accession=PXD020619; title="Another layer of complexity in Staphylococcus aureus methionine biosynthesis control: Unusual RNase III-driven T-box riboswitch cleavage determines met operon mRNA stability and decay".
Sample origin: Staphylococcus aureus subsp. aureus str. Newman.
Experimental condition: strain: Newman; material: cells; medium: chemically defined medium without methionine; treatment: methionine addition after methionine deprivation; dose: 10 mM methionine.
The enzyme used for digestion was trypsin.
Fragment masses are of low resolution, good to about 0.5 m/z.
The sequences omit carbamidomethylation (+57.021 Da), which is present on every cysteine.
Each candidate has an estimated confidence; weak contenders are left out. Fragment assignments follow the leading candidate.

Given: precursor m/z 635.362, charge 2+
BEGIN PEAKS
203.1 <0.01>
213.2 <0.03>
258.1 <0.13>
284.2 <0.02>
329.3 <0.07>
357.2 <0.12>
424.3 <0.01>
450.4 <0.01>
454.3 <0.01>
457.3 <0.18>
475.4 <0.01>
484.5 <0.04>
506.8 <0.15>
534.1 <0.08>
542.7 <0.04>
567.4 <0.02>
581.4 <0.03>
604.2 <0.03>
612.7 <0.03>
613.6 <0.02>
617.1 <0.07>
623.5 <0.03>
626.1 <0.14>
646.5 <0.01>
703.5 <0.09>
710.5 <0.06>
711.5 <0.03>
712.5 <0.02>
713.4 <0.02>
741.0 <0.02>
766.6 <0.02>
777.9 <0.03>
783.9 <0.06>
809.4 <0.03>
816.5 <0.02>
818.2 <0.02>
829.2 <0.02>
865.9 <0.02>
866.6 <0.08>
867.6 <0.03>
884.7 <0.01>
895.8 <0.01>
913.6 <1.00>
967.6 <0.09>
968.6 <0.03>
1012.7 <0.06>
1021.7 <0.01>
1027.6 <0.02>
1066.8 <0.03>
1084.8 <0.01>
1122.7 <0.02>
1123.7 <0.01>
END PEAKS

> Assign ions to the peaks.
258.1 = b3, 329.3 = a4, 357.2 = b4, 457.3 = y10++, 506.8 = y11++, 567.4 = b6, 703.5 = y8, 711.5 = b8, 816.5 = y9, 913.6 = y10, 1012.7 = y11

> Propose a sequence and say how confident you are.
TGVVPIGSNAGGIK (99%)

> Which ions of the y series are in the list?
y8, y9, y10 and y11.

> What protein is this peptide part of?
Glycosyl transferase, group 1 family protein (NWMN_1369, A0A0H3K8K7), residues 292 to 305.